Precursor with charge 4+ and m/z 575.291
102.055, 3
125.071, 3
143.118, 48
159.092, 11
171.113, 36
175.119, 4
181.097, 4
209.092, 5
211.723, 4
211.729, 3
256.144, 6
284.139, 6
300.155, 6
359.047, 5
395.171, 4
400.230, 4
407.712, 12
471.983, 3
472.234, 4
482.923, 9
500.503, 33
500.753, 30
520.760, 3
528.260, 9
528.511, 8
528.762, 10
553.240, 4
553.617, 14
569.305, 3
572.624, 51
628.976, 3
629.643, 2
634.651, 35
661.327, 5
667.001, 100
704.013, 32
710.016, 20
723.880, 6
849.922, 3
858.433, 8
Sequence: AVEPWGPDLHRPEEREPQR 0.99
Mods: none | Chemical formula: C100H152N32O31 | Protein: Zinc finger protein 48 (ZNF48, Q96MX3) | Taxon: Homo sapiens | Precursor neutral mass: 2297.135 Da | Residues the ladder does not order: A1-V2, P7-D8, L9-R11, E14-E16, P17-Q18
Assignments:
667.00: y16+++
572.62: y14+++
143.12: a2
171.11: b2
634.65: y15+++
500.50: y16++++
500.75: y16++++ 13C
710.02: y17+++
553.62: y13+++
407.71: y6++
159.09: immonium W
482.92: y11+++
858.43: y14++
723.88: y11++
256.14: PW-CO internal
300.16: b3
284.14: PW internal
472.23: y7++
175.12: y1
400.23: y3
553.24: PWGPD internal
102.06: immonium E
520.76: y8++
849.92: y14-NH3++

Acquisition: The sample originates from Homo sapiens. Conditions of this sample: strain: U2OS; material: cells; method: Q Exactive HF. enzyme=trypsin. Fragmentation method: HCD.